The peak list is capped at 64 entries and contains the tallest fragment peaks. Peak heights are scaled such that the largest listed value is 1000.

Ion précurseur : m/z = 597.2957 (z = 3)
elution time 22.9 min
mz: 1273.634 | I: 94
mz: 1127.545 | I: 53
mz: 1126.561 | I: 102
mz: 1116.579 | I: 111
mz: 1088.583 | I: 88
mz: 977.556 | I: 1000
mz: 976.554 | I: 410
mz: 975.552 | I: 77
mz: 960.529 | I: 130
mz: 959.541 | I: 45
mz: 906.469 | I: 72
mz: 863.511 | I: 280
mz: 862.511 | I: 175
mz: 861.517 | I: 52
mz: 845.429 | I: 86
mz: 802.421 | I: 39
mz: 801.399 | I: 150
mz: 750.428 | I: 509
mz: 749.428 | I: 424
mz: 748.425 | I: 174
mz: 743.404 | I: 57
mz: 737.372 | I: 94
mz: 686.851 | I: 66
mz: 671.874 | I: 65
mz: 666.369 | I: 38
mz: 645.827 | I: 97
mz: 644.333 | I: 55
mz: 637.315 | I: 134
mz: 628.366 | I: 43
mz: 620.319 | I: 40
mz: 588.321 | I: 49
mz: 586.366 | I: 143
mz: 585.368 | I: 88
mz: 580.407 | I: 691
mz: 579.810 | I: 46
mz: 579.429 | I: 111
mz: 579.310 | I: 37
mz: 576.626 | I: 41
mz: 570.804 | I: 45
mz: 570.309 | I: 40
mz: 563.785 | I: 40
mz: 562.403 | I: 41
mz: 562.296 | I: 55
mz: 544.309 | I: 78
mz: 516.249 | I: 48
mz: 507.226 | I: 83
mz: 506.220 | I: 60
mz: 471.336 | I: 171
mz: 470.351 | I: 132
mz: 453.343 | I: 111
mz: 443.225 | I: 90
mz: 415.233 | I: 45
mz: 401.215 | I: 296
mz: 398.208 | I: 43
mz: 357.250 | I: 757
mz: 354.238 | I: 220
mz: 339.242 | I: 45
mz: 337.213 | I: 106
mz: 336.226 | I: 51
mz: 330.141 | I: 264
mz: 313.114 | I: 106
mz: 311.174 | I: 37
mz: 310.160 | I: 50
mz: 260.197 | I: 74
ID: TSGATVFGYYVKDPER
P(correct): 90%
PTMs: none; Formula: C81H120N20O26; Mass error: -1.7 ppm; Explained intensity: 13%; Bonds covered: 10 of 15; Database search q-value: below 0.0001; Species: Myxococcus xanthus; Neutral mass: 1788.865 Da
Peak identities: 401.22 [y3], 516.25 [y4], 563.79 [y9(2+)], 637.32 [y10(2+)], 644.33 [y5], 686.85 [y11(2+)], 737.37 [y12(2+)], 743.40 [y6], 801.40 [y14(2+)], 906.47 [y7], 1126.56 [y9], 1273.63 [y10]
Probably mixed in: SQNLYDIPLK (2+), giving 260.20 [y2], 330.14 [b3], 357.25 [y3], 443.23 [b4], 748.43 [y6], 975.55 [y8]

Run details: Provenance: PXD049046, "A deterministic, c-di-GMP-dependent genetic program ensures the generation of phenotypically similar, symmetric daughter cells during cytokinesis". Sample organism: Myxococcus xanthus. Proteins were subjected to digestion with trypsin. Instrument and fragmentation method: Orbitrap Exploris 480, HCD.